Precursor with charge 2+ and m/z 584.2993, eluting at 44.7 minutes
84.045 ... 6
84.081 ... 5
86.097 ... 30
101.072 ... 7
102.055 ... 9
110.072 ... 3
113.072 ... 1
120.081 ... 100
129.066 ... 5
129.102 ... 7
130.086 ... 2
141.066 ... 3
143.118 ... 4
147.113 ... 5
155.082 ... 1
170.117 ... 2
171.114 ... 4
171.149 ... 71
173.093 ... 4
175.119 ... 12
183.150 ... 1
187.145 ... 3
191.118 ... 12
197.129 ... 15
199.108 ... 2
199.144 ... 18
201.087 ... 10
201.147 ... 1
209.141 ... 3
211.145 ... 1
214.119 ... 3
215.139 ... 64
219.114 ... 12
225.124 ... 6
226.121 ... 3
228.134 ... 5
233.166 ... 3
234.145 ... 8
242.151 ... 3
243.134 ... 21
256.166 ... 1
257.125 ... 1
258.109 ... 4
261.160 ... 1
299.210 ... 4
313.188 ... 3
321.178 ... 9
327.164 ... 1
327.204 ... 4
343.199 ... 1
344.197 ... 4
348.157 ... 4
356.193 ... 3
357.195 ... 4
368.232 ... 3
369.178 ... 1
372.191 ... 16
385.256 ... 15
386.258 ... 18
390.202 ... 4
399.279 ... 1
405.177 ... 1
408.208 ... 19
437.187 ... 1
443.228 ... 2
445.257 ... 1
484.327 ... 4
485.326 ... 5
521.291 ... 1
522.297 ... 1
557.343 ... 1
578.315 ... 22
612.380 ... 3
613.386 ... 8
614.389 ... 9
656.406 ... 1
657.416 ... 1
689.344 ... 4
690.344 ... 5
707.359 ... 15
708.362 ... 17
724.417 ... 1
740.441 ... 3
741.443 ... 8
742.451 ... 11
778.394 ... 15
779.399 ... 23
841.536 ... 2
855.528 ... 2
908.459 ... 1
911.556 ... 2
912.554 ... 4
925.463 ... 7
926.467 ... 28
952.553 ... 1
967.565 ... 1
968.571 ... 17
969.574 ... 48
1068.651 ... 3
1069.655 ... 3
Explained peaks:
mz,ion
147.113,y1
234.145,y2
321.178,y3
408.208,y4
521.291,y5
578.315,y6
707.359,y7
778.394,y8
925.463,y9
243.134,b2
390.202,b3
129.102,y1-H2O
130.086,y1-NH3
689.344,y7-H2O
225.124,b2-H2O
372.191,b3-H2O
443.228,b4-H2O
102.055,a1
215.139,a2
143.118,GI-CO internal
171.114,GI internal
173.093,AE-CO internal
191.118,FA-CO internal
201.087,AE internal
219.114,FA internal
233.166,LF-CO internal
258.109,AEG internal
261.160,LF internal
348.157,FAE internal
405.177,FAEG internal
84.045,E-H2O immonium
84.081,K-NH3 immonium
86.097,L/I immonium
120.081,F immonium
Rank 1: ELFAEGISSSK
Posterior probability: 0.99
Formula: C51H82N12O19 | Cleavages seen: 9 of 10 | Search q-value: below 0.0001 | Neutral mass: 1166.584 Da
Another precursor seems to contribute: VVGGLQQVPLR [z=2] - y1 175.119, b2 199.144, b3 256.166, b4 313.188, y3 385.256, y4 484.327, y5 612.380, y6 740.441, y9 967.565

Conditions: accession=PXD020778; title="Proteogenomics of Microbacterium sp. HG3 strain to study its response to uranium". Biological source: Microbacterium sp. The sample: strain: HG3. The sample was digested using trypsin. Mass spectrometer: Q Exactive HF.